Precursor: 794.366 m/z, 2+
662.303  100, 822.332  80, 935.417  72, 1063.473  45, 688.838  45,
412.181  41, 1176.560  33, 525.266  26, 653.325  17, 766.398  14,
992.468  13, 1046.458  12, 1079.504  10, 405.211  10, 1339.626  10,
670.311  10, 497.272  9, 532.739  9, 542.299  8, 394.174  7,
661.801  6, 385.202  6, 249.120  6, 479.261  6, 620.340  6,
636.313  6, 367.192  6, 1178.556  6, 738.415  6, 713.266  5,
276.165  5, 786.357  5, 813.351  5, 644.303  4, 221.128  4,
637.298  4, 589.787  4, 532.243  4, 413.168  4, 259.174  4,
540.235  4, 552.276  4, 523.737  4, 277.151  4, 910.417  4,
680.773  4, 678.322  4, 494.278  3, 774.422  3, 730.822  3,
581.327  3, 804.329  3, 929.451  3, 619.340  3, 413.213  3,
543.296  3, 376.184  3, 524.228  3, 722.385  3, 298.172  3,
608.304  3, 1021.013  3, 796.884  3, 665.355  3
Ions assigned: 221.128 = a2+, 249.120 = b2+, 276.165 = y2+, 277.151 = int YL, 394.174 = b3-H2O+, 405.211 = int YLQ, 412.181 = b3+, 497.272 = a4+, 523.737 = y9-NH3++, 525.266 = b4+, 532.243 = y9++, 552.276 = int FYLQ, 644.303 = y6-H2O+, 653.325 = b5+, 661.801 = y11-NH3++, 662.303 = y6+, 670.311 = y11++, 738.415 = a6+, 766.398 = b6+, 804.329 = y7-H2O+, 822.332 = y7+, 935.417 = y8+, 1046.458 = y9-NH3+, 1063.473 = y9+, 1176.560 = y10+, 1339.626 = y11+
Call: TFYLQLC[Carbamidomethyl]PSSDTR (confident)
Share of listed intensity explained: 71% | Bond coverage: 7 of 12 | Measured neutral mass: 1586.717 Da | Order not fixed by the main ion series: T1-F2, P8-D11, T12-R13

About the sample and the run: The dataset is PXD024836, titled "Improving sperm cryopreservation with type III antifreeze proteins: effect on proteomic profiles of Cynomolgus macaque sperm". Sample details: organism: Macaca fascicularis; material: sperm. Digestion was done with trypsin. Spectra were acquired on timsTOF Pro.